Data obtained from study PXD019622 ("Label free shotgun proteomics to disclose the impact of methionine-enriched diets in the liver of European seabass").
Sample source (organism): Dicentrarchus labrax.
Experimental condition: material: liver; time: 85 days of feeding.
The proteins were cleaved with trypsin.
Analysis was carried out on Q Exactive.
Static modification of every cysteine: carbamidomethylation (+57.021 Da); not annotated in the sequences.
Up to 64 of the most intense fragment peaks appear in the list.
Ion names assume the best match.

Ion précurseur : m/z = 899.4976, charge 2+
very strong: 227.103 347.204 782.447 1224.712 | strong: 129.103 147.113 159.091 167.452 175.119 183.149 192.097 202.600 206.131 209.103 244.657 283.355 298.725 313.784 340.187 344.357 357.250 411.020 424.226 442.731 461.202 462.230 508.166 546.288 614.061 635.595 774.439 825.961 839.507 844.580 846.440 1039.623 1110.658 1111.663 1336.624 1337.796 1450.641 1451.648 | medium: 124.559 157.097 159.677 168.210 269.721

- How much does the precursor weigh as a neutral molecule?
  First m/z − 1.00728, then × 2: 1796.981 Da.

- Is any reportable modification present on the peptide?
  Negative.

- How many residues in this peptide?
  It contains 16 residues.

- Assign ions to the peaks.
  129.103 [y1-H2O], 147.113 [y1], 340.187 [internal PEL], 357.250 [y3], 461.202 [b4], 782.447 [y14^2+], 825.961 [y15^2+], 839.507 [y7], 1039.623 [y9], 1110.658 [y10], 1111.663 [y10 isotope], 1224.712 [y11], 1337.796 [y12]

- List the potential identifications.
  1. FSPELNATVRPQTPLK, 99%

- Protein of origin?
  All-trans-retinol 13,14-reductase (retsat.2, A0A8C4HDT6), residues 505 to 520.

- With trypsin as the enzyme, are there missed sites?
  It has none.